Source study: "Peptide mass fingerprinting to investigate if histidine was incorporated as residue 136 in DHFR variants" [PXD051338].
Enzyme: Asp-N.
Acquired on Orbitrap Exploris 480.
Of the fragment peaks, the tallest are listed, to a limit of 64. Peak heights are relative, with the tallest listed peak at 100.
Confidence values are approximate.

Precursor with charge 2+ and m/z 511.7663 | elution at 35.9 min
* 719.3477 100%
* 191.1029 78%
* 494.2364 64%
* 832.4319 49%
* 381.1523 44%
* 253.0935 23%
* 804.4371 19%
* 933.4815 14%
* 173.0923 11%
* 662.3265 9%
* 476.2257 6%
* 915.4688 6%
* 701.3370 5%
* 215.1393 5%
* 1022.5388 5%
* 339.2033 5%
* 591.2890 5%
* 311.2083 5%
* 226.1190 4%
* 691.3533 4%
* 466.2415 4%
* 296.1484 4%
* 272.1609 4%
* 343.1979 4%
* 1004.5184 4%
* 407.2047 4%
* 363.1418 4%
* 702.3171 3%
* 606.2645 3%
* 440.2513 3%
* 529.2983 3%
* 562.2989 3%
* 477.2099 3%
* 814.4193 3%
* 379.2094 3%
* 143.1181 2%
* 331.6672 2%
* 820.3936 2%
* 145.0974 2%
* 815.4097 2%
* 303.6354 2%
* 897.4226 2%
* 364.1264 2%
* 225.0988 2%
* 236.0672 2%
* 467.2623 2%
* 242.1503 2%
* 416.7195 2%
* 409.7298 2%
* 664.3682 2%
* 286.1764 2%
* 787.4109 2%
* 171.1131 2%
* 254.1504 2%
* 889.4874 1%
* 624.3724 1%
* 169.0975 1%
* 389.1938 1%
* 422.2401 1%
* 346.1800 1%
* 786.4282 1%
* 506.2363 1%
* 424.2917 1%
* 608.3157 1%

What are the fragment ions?
y2 = 191.1029; y6 = 529.2983; b2 = 253.0935; b3 = 381.1523; b4 = 494.2364; b5 = 591.2890; b5(2+) = 296.1484; b6 = 662.3265; b6(2+) = 331.6672; b7 = 719.3477; b8 = 832.4319; b8(2+) = 416.7195; b9 = 933.4815; y2-H2O = 173.0923; y3-H2O = 286.1764; y4-H2O = 343.1979; y7-H2O = 624.3724; y9-H2O = 889.4874; b3-H2O = 363.1418; b3-NH3 = 364.1264; b4-H2O = 476.2257; b4-NH3 = 477.2099; b7-H2O = 701.3370; b7-NH3 = 702.3171; b8-H2O = 814.4193; b8-NH3 = 815.4097; b9-H2O = 915.4688; a2 = 225.0988; a4 = 466.2415; a7 = 691.3533; a8 = 804.4371; int GI-CO = 143.1181; int PA = 169.0975; int GI = 171.1131; int IT = 215.1393; int PAG = 226.1190; int QL = 242.1503; int GIT-H2O = 254.1504; int GIT = 272.1609; int QLP = 339.2033; int HQL = 379.2094; int PAGIT = 440.2513

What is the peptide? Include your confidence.
DHQLPAGITA
Match confidence: confident
Lower-ranked matches: none close

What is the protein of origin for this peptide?
Large ribosomal subunit protein uL6 (rplF, P0AG57), residues 114 to 123.

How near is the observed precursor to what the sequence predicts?
By calculation the m/z is 511.7669, which means an error of -1.2 ppm.